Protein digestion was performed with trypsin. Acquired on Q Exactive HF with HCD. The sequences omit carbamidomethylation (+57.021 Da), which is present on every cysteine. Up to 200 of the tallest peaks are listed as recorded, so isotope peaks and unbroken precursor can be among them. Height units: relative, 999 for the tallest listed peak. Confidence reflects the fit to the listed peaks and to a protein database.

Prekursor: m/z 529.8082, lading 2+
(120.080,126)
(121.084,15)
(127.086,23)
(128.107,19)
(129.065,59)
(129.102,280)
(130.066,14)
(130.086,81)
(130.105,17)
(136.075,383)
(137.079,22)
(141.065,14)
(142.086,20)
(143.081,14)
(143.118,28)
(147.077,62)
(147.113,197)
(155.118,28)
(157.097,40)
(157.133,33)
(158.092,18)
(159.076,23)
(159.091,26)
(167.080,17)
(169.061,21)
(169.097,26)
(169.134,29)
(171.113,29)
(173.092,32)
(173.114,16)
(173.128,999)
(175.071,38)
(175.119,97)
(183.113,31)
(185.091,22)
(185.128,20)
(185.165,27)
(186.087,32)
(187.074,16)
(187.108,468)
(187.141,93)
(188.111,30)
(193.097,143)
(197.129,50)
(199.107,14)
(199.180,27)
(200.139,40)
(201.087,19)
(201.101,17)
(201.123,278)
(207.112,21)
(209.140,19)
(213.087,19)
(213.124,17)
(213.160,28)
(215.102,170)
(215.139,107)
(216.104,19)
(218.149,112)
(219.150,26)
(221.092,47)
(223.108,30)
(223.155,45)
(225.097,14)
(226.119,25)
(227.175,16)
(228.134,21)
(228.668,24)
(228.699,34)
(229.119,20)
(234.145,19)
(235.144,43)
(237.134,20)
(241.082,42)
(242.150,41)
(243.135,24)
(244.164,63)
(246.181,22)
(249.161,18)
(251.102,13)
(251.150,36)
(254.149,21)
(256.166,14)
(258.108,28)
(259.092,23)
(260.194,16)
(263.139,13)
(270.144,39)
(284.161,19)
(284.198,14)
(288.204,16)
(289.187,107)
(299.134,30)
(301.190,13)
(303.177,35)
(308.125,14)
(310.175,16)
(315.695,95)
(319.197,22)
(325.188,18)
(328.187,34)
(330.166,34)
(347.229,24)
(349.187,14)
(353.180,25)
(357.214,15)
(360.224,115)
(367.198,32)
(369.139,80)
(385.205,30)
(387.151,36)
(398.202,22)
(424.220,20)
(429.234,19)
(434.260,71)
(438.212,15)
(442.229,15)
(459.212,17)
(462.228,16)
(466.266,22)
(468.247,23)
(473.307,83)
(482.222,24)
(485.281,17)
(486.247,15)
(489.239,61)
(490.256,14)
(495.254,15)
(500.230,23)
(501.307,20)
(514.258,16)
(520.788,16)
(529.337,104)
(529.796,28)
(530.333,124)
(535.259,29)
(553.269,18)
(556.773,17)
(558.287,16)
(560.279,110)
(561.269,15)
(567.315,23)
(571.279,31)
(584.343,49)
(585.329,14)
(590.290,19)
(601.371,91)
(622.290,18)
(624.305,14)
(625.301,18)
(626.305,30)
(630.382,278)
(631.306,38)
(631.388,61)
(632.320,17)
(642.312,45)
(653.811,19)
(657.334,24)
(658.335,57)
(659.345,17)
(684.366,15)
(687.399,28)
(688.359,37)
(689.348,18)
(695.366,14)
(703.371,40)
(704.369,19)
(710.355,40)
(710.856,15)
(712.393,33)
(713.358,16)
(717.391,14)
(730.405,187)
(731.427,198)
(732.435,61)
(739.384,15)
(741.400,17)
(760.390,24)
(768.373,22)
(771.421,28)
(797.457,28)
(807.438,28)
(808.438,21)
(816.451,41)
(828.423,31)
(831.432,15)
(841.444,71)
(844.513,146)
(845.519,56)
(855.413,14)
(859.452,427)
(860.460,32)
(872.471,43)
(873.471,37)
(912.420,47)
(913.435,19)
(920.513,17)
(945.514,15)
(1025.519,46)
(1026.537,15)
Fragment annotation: 147.113 (y1), 246.181 (y2), 347.229 (y3), 434.260 (y4), 630.382 (y6), 315.695 (y6(2+)), 731.427 (y7), 844.513 (y8), 215.102 (b2), 328.187 (b3), 429.234 (b4), 712.393 (b7), 129.102 (y1-H2O), 130.086 (y1-NH3), 357.214 (y7-H2O(2+)), 310.175 (b3-H2O), 187.108 (a2), 284.161 (internal-PVS), 385.205 (internal-TPVS), 130.105 (y1-H2O isotope), 188.111 (a2 isotope), 216.104 (b2 isotope), 631.388 (y6 isotope), 732.435 (y7 isotope), 845.519 (y8 isotope)
Top hit: DVITPVSTVK - 98%
Formula: C47H83N11O16; Mass error: -0.1 ppm; Share of listed intensity explained: 24%; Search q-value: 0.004; Stretches of unproven order: D1-V2, P5-V6